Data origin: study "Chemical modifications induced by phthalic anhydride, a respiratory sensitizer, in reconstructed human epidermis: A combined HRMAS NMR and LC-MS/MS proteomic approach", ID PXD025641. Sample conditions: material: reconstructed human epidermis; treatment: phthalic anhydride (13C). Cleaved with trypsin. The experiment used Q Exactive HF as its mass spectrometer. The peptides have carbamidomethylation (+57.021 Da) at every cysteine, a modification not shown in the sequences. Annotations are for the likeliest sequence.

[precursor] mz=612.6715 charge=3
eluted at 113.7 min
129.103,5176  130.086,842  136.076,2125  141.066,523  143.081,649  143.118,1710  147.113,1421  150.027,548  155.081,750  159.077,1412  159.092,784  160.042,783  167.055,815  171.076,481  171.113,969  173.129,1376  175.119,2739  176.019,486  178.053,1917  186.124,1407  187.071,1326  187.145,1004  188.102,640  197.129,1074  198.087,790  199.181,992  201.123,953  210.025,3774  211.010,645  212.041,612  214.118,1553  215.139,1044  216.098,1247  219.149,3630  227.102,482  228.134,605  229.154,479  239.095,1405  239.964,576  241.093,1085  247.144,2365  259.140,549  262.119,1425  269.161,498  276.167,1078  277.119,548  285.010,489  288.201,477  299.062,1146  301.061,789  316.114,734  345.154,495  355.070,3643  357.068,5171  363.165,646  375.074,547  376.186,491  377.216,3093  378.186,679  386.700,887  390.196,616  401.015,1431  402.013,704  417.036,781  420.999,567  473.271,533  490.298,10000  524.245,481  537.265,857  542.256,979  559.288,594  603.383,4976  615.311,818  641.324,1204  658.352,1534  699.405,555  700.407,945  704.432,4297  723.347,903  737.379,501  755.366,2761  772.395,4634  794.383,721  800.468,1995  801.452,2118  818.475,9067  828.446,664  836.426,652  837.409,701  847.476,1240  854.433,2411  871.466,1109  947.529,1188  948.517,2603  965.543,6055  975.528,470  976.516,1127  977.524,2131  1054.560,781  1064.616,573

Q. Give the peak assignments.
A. 175.119: y1, 276.167: y2, 377.216: y3, 490.298: y4, 603.383: y5, 704.432: y6, 818.475: y7, 965.543: y8, 1064.616: y9, 559.288: b5, 658.352: b6, 772.395: b7, 386.700: b7(2+), 871.466: b8, 259.140: y2-17, 473.271: y4-17, 800.468: y7-18, 801.452: y7-17, 947.529: y8-18, 948.517: y8-17, 269.161: b2-17, 214.118: b4-17(2+), 542.256: b5-17, 641.324: b6-17, 755.366: b7-17, 378.186: b7-17(2+), 854.433: b8-17, 141.066: internal GT-18, 159.077: internal GT, 186.124: internal KG, 187.145: internal TI-28, 188.102: internal NT-28, 197.129: internal TI-18, 198.087: internal NT-18, 215.139: internal TI, 216.098: internal NT, 219.149: internal VF-28, 247.144: internal VF, 262.119: internal FN, 345.154: internal FNT-18, 363.165: internal FNT

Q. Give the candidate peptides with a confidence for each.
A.
* R(+0.98)KGTDVNVFNTILTTR, very likely

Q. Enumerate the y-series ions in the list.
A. y1, y2, y3, y4, y5, y6, y7, y8 and y9.

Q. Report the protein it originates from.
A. Annexin A1 (ANXA1, P04083), residues 213 to 228.